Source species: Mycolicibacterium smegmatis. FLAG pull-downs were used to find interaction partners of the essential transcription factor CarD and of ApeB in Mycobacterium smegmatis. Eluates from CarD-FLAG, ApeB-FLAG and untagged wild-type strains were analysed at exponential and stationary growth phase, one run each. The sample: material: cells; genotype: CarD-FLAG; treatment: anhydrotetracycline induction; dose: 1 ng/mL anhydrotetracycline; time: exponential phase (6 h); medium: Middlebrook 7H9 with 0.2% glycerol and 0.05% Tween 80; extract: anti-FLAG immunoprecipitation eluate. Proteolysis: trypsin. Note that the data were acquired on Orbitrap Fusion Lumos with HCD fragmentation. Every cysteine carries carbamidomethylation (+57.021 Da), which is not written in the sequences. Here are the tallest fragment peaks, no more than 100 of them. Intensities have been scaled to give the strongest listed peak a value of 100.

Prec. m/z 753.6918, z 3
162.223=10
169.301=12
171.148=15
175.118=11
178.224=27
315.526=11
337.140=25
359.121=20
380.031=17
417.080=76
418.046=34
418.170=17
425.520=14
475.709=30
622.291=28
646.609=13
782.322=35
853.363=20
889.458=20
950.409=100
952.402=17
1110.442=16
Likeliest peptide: VVLGLYEDFLCPACGNFER
Conf.: 90%
Precursor mass error: +1.6 ppm
Backbone bonds with an ion: 7 of 18
Protein's organism: Mycolicibacterium smegmatis
Peak annotations: 950.409 y8 | 782.322 y6 | 475.709 y8^2 | 622.291 y5 | 889.458 b8 | 853.363 y7 | 1110.442 y9 | 171.148 a2 | 175.118 y1